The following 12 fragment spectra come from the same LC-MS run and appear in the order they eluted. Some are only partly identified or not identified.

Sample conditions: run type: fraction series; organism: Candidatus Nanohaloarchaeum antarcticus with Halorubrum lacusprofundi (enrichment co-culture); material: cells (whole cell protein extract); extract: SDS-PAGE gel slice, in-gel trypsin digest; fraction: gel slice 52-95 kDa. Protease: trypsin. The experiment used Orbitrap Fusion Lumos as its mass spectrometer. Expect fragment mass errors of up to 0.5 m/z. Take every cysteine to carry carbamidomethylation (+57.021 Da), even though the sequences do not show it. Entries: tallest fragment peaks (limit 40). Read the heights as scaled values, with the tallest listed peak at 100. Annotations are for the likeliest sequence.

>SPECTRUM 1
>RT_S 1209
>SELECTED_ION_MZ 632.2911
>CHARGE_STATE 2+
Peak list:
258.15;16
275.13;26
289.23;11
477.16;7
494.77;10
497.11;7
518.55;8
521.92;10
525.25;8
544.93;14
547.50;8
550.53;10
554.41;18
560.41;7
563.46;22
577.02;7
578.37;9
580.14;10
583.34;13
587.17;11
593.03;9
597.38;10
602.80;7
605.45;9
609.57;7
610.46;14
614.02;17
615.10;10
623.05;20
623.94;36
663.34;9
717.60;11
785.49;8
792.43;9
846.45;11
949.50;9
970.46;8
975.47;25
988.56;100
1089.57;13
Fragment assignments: 289.23 (y2 +NR) | 949.50 (y7) | 846.45 (b7) | 975.47 (b8 +E) | 1089.57 (b9 +N)
Potential peptides:
- SARECIEENR, 70%

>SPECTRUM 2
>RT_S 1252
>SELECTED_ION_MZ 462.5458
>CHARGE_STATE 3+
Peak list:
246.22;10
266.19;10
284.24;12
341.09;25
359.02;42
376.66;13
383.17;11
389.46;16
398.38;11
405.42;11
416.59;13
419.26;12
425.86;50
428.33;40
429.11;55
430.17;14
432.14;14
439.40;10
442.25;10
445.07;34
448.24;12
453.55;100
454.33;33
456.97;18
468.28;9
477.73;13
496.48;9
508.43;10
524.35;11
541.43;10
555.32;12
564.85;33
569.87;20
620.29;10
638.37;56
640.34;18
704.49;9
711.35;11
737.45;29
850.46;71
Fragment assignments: 246.22 (y2 +AR) | 555.32 (y5 +HGD) | 442.25 (y8++ +AQE) | 477.73 (y9++ +A) | 569.87 (y11++ +AL) | 432.14 (b4) | 416.59 (b8++)
Potential peptides:
- CSALAAQEHGDAR, 90%

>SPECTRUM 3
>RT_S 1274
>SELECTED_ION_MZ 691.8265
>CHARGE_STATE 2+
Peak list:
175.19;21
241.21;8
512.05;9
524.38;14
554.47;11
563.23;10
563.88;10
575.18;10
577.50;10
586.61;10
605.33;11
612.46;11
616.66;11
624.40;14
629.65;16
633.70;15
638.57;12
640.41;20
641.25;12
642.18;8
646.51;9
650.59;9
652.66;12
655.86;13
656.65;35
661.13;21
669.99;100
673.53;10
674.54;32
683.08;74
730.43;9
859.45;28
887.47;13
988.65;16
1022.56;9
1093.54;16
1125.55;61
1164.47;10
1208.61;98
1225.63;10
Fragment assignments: 175.19 (y1 +R) | 524.38 (y4 +YAD) | 887.47 (y7 +YAE) | 1125.55 (y9 +HT) | 563.23 (y9++) | 730.43 (b6) | 859.45 (b7 +E) | 1022.56 (b8 +Y) | 1093.54 (b9 +A) | 1208.61 (b10 +D) | 554.47 (y9-H2O++) | 241.21 (b2-NH3) | 683.08 (precursor-H2O++)
Potential peptides:
- TRHTYAEYADR, 99%

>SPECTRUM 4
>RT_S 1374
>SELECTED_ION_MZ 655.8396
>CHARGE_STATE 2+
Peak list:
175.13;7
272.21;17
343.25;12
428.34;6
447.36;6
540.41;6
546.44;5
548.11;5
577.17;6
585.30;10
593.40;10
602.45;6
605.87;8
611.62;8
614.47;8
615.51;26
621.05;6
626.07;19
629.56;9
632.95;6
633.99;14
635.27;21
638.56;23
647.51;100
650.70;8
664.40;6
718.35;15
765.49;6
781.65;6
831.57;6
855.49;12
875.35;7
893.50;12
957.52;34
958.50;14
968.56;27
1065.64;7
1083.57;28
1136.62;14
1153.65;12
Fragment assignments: 175.13 (y1 +R) | 546.44 (y4 +QWG) | 718.35 (y6 +AT) | 855.49 (y7 +H) | 968.56 (y8 +L) | 1083.57 (y9 +D) | 343.25 (b3 +ARD) | 593.40 (b5 +LH) | 664.40 (b6 +A) | 765.49 (b7 +T) | 893.50 (b8 +Q) | 447.36 (b8++) | 540.41 (b9++ +W) | 1136.62 (b10 +G) | 1065.64 (y9-H2O) | 875.35 (b8-H2O)
Potential peptides:
- ARDLHATQWGR, 99%

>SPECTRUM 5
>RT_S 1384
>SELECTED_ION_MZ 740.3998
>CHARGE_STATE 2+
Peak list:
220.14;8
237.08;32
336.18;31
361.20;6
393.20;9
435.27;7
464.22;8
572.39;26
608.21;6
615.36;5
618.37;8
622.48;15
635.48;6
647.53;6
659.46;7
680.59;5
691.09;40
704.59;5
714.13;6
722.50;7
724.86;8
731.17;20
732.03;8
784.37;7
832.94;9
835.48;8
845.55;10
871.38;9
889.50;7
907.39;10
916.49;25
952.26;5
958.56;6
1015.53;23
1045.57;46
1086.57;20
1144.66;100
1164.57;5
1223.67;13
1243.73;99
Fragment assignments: 361.20 (y3 +GER) | 618.37 (y5 +KE) | 845.55 (y7 +NL) | 916.49 (y8 +A) | 1045.57 (y9 +E) | 1144.66 (y10 +V) | 1243.73 (y11 +V) | 622.48 (y11++) | 691.09 (y12++ +H) | 237.08 (b2 +VH) | 336.18 (b3 +V) | 435.27 (b4 +V) | 635.48 (b6 +EA) | 220.14 (b2-NH3)
Potential peptides:
- VHVVEANLKEGER, 99%

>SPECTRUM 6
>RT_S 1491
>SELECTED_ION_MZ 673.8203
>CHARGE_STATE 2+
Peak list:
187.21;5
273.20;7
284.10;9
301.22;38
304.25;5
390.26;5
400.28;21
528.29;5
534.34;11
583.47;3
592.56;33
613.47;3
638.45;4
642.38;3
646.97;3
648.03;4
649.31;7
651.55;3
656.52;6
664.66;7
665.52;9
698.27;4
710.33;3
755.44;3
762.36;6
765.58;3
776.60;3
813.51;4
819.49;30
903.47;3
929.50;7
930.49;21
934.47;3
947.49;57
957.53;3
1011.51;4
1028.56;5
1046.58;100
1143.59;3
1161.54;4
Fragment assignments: 304.25 (y2 +ER) | 534.34 (y4 +TE) | 649.31 (y5 +D) | 762.36 (y6 +L) | 819.49 (y7 +G) | 947.49 (y8 +Q) | 1046.58 (y9 +V) | 592.56 (y10++ +H) | 301.22 (b2 +YH) | 400.28 (b3 +V) | 528.29 (b4 +Q) | 813.51 (b7 +GLD) | 929.50 (y8-H2O) | 930.49 (y8-NH3) | 1028.56 (y9-H2O) | 273.20 (a2) | 284.10 (b2-NH3 or b5-H2O++)
Potential peptides:
- YHVQGLDTEER, 99%

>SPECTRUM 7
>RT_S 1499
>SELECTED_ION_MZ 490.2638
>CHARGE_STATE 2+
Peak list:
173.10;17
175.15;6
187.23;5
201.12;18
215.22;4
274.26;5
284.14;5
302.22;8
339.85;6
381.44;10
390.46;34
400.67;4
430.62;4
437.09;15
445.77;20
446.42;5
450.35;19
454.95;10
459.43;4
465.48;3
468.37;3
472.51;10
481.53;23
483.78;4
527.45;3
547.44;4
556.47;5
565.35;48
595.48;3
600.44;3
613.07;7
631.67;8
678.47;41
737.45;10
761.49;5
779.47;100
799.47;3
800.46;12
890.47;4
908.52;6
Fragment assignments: 175.15 (y1 +R) | 450.35 (y3 +FK) | 565.35 (y4 +D) | 678.47 (y5 +L) | 339.85 (y5++) | 779.47 (y6 +T) | 390.46 (y6++) | 908.52 (y7 +E) | 454.95 (y7++) | 201.12 (b2 +AE) | 302.22 (b3 +T) | 547.44 (y4-H2O) | 761.49 (y6-H2O) | 381.44 (y6-H2O++) | 890.47 (y7-H2O) | 445.77 (y7-H2O++) | 284.14 (b3-H2O) | 173.10 (a2) | 481.53 (precursor-H2O++)
Potential peptides:
- AETLDFKR, 99%

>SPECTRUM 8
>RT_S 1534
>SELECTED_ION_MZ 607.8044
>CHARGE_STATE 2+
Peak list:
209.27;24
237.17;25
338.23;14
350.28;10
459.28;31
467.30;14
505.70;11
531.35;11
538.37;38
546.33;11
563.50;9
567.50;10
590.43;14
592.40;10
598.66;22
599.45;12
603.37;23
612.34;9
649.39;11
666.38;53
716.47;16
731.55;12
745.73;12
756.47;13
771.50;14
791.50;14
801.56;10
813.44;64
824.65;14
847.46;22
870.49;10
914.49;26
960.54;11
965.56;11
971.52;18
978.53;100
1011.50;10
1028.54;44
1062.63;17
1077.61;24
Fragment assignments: 459.28 (y5) | 546.33 (y6 +S) | 603.37 (y7 +G) | 716.47 (y8 +I) | 847.46 (y9 +M) | 978.53 (y10 +M) | 1077.61 (y11 +V) | 237.17 (b2 +HV) | 612.34 (b5 +MMI) | 756.47 (b7 +GS) | 1011.50 (b10 +PGT) | 960.54 (y10-H2O) | 350.28 (b3-H2O) | 209.27 (a2) | 598.66 (precursor-H2O++)
Potential peptides:
- HVMMIGSPGTGK, 99%

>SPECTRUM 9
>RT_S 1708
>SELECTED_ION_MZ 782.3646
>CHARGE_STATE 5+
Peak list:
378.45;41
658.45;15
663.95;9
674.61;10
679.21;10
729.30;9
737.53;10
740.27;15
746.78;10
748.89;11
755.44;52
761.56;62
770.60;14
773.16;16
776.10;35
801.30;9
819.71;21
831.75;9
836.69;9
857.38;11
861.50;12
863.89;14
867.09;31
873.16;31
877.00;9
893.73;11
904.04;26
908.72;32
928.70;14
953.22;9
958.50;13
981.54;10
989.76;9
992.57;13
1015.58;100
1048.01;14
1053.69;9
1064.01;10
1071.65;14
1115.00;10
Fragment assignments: none made
Potential peptides: not identified

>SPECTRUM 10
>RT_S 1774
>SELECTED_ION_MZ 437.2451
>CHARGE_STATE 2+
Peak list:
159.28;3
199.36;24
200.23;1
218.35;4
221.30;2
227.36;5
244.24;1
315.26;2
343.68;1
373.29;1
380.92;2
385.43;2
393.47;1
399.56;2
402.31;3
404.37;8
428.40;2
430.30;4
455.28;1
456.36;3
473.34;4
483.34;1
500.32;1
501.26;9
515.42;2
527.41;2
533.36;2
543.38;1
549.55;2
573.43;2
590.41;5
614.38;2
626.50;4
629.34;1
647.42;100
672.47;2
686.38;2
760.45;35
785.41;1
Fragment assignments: 218.35 (y2 +AK) | 404.37 (y3 +W) | 590.41 (y5 +GE) | 647.42 (y6 +G) | 760.45 (y7 +L) | 380.92 (y7++) | 227.36 (b2 +LL) | 199.36 (a2) | 159.28 (immonium W)
Potential peptides:
- LLGGEWAK, 98%

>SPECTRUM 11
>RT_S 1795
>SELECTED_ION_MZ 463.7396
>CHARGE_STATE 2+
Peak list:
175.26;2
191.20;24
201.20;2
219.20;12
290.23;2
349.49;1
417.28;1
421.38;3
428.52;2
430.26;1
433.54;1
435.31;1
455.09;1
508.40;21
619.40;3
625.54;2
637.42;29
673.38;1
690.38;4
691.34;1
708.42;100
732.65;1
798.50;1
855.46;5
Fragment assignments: 175.26 (y1 +R) | 421.38 (y3 +FV) | 508.40 (y4 +S) | 637.42 (y5 +E) | 708.42 (y6 +A) | 855.46 (y7 +F) | 219.20 (b2 +AF) | 290.23 (b3 +A) | 619.40 (y5-H2O) | 690.38 (y6-H2O) | 201.20 (b2-H2O) | 191.20 (a2)
Potential peptides:
- AFAESFVR, 99%

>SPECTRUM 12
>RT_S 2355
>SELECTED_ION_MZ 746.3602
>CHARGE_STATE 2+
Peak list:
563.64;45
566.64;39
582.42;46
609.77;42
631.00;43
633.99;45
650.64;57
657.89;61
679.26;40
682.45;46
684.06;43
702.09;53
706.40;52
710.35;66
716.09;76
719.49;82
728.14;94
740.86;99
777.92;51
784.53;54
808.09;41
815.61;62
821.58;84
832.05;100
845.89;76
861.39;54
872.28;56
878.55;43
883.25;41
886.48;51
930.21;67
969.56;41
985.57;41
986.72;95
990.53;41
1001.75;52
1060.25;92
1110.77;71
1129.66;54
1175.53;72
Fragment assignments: none made
Potential peptides: unknown